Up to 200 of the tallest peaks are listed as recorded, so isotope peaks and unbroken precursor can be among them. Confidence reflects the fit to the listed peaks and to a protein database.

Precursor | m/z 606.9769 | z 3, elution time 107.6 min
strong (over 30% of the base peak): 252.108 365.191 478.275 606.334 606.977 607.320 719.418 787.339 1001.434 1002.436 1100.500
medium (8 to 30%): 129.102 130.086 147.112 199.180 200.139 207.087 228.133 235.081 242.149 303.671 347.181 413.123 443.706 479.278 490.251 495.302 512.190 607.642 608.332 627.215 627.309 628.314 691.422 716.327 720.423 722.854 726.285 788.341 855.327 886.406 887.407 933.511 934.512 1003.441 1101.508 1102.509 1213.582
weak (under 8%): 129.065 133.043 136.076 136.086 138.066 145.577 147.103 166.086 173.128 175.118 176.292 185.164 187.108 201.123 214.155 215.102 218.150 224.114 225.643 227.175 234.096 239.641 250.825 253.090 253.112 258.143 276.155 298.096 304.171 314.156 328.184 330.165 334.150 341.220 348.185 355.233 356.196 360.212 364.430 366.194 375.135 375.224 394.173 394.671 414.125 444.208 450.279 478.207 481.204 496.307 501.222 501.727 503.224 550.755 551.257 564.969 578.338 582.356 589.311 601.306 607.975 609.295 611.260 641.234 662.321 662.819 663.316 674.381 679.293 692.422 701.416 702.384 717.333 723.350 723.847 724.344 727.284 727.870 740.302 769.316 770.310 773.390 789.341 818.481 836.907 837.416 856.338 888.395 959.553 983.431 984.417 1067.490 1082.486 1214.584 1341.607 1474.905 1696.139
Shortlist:
1. HNILQIVDVC[Carbamidomethyl]HDVEK (99%)
Mods: carbamidomethylation on C10; Formula: C78H127N23O25S; Theoretical neutral mass: 1817.9094 Da; Precursor mass error: -0.3 ppm; Share of listed intensity explained: 73%; Protein match: Probable ATP-dependent RNA helicase DDX5 (DDX5, P17844); Protein positions: 311-325; Taxon: Homo sapiens; Precursor neutral mass: 1817.909 Da
Assignments: 147.11 = y1, 276.16 = y2, 375.22 = y3, 490.25 = y4, 627.31 = y5, 314.16 = y5(2+), 787.34 = y6, 394.17 = y6(2+), 886.41 = y7, 443.71 = y7(2+), 1001.43 = y8, 501.22 = y8(2+), 1100.50 = y9, 550.76 = y9(2+), 1213.58 = y10, 727.87 = y12(2+), 252.11 = b2, 365.19 = b3, 478.28 = b4, 239.64 = b4(2+), 303.67 = b5(2+), 719.42 = b6, 360.21 = b6(2+), 818.48 = b7, 933.51 = b8, 722.85 = b12(2+), 836.91 = b14(2+), 129.10 = y1-H2O, 130.09 = y1-NH3, 258.14 = y2-H2O, 609.30 = y5-H2O, 770.31 = y6-NH3, 983.43 = y8-H2O, 984.42 = y8-NH3, 1082.49 = y9-H2O, 662.32 = y11-H2O(2+), 662.82 = y11-NH3(2+), 234.10 = b2-H2O, 235.08 = b2-NH3, 347.18 = b3-H2O, 589.31 = b5-NH3, 702.38 = b6-NH3, 224.11 = a2, 450.28 = a4, 691.42 = a6, 601.31 = precursor-NH3(3+), 606.98 = precursor(3+), 187.11 = VD-CO internal, 199.18 = IL-CO internal, 200.14 = NI-CO internal, 214.16 = LQ-CO internal, 215.10 = VD internal, 227.18 = IL internal, 228.13 = NI internal, 242.15 = LQ internal, 253.09 = HD internal, 298.10 = C[Carbamidomethyl]H internal, 328.18 = IVD internal, 341.22 = NIL internal, 355.23 = ILQ internal, 413.12 = C[Carbamidomethyl]HD internal, 481.20 = HDVE internal, 512.19 = DVC[Carbamidomethyl]H internal, 133.04 = C(cam) immonium, 253.11 = b2 13C, 304.17 = b5(2+) 13C, 348.19 = b3-H2O 13C, 366.19 = b3 13C, 394.67 = y6(2+) 13C, 414.13 = C[Carbamidomethyl]HD internal 13C, 444.21 = y7(2+) 13C, 479.28 = b4 13C, 551.26 = y9(2+) 13C, 628.31 = y5 13C, 663.32 = y11-NH3(2+) 13C, 692.42 = a6 13C, 720.42 = b6 13C, 723.35 = b12(2+) 13C, 723.85 = b12(2+) 13C2, 724.34 = b12(2+) 13C3, 788.34 = y6 13C, 789.34 = y6 13C2, 837.42 = b14(2+) 13C, 887.41 = y7 13C, 934.51 = b8 13C, 1002.44 = y8 13C, 1003.44 = y8 13C2, 1101.51 = y9 13C, 1102.51 = y9 13C2, 1214.58 = y10 13C

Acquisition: Species of origin: Homo sapiens. Experimental condition: strain: K562; treatment: none (nuclear proteome); extract: nuclear extract, FASP digest; method: label-free, SAX fractionation; fraction: SAX pH 6. The spectra were recorded with HCD fragmentation.